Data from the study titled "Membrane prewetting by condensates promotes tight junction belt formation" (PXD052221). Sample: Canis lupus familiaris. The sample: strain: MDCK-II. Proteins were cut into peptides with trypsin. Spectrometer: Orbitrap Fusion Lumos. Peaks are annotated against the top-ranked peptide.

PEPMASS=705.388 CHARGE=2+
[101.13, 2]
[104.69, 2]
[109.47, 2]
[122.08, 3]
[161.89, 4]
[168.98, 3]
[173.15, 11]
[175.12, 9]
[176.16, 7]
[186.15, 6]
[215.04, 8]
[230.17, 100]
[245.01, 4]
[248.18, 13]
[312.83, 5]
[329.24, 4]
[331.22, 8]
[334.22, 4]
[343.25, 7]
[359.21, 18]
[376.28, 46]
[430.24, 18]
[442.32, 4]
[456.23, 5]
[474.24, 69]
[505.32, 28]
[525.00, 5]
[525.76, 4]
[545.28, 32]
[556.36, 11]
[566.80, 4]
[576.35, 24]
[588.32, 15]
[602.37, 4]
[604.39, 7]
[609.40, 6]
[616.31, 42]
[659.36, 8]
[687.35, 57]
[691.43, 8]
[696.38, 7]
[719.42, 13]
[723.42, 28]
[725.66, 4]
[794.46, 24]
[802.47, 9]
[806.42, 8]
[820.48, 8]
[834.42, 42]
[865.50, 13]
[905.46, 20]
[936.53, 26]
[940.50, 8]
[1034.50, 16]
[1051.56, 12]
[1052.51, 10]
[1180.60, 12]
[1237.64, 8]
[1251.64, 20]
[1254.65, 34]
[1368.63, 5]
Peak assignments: 376.28 is y1 | 505.32 is y2 | 576.35 is y3 | 723.42 is y4 | 794.46 is y5 | 865.50 is y6 | 936.53 is y7 | 1051.56 is y8 | 359.21 is b1 | 474.24 is b2 | 545.28 is b3 | 616.31 is b4 | 687.35 is b5 | 834.42 is b6 | 905.46 is b7 | 1034.50 is b8 | 456.23 is b2-H2O | 331.22 is a1 | 588.32 is a4 | 659.36 is a5 | 696.38 is precursor-H2O++ | 230.17 is intact tag
Putative peptide: (+229.16)-EDAAAFAEK(+229.16) (confidence 99%)
Modifications: a TMT 6/10/11-plex tag on the N-terminus and a TMT 6/10/11-plex tag on K9
Formula: C57[13C]8H102N12[15N]2O20
Explained intensity: 68%
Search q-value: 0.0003